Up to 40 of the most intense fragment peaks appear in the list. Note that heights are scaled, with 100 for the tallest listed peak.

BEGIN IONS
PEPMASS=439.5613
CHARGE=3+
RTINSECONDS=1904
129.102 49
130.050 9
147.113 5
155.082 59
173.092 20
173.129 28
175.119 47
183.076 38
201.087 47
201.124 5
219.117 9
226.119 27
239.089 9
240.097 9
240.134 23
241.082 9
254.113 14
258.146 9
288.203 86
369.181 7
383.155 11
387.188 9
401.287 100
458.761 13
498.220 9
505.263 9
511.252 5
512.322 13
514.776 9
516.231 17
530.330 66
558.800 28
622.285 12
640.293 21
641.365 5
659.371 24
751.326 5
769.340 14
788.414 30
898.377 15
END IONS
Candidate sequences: {"EAAEKEQ[Deamidated]ELLR": "confident"}
Modified residues: deamidation on Q7
Calculated mass: 1315.6620 Da
Matched intensity: 71%
Precursor neutral mass: 1315.662 Da
Order taken from the database: E1-A2, A3-E4
Ion assignments:
m/z 173.092: a2
m/z 175.119: y1
m/z 183.076: b2-18
m/z 201.087: b2
m/z 240.134: int(EK-18)
m/z 254.113: b3-18
m/z 258.146: int(EK)
m/z 288.203: y2
m/z 383.155: b4-18
m/z 387.188: int(EKE)
m/z 401.287: y3
m/z 458.761: y7^2
m/z 511.252: b5-18
m/z 512.322: y4-18
m/z 516.231: int(EKEQ[Deamidated])
m/z 530.330: y4
m/z 558.800: y9^2
m/z 640.293: b6-18
m/z 641.365: y5-18
m/z 659.371: y5
m/z 769.340: b7-18
m/z 788.414: y6
m/z 898.377: b8-18

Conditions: Sample from Homo sapiens. Digested with trypsin. Precursors were fragmented using HCD.